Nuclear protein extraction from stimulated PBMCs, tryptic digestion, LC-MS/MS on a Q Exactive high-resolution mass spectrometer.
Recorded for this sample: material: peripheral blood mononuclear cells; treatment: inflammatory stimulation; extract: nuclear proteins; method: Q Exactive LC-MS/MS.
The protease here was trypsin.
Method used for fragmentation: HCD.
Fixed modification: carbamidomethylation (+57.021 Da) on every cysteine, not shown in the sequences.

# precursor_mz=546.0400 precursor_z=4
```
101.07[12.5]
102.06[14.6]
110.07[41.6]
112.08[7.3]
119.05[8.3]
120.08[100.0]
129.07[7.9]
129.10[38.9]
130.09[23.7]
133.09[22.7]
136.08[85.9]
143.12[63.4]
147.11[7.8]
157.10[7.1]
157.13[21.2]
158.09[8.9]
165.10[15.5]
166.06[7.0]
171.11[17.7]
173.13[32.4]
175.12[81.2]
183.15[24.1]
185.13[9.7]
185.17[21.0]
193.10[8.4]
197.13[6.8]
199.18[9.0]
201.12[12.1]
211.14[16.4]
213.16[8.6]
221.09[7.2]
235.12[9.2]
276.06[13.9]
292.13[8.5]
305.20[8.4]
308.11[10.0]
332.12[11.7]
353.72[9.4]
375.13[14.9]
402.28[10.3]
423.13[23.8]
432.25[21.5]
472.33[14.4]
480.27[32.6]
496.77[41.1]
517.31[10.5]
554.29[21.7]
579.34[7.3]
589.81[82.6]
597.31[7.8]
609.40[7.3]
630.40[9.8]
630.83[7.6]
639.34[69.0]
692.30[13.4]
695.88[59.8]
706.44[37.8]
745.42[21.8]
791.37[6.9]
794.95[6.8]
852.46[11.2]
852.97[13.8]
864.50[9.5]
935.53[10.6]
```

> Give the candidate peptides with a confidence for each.
GLFCDVVLVADEQRVPAHR
ID confidence: 90%
Runners-up: n/a

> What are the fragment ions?
175.12: y1 +R; 480.27: y4 +PAH; 579.34: y5 +V; 432.25: y7^2 +QR; 496.77: y8^2 +E; 554.29: y9^2 +D; 589.81: y10^2 +A; 639.34: y11^2 +V; 695.88: y12^2 +L; 745.42: y13^2 +V; 794.95: y14^2 +V; 852.46: y15^2 +D; 171.11: b2 +GL; 692.30: b6; 791.37: b7 +V; 158.09: y1-NH3; 630.83: y11-NH3^2; 143.12: a2; 185.17: internal VL-CO; 197.13: internal VP; 213.16: internal VL; 276.06: internal CD; 308.11: internal FC; 375.13: internal CDV; 423.13: internal FCD; 101.07: Q immonium; 102.06: E immonium; 110.07: H immonium; 120.08: F immonium; 852.97: y15^2 M+1

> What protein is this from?
Kelch-like protein 36 (KLHL36, Q8N4N3), residues 43 to 61.

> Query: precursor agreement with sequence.
That is an error of +6.8 ppm, since the calculated m/z is 546.0363.

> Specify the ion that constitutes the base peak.
Identity of m/z 120.08: F immonium - the immonium ion of phenylalanine.

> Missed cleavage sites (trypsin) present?
The peptide has 1, after R14.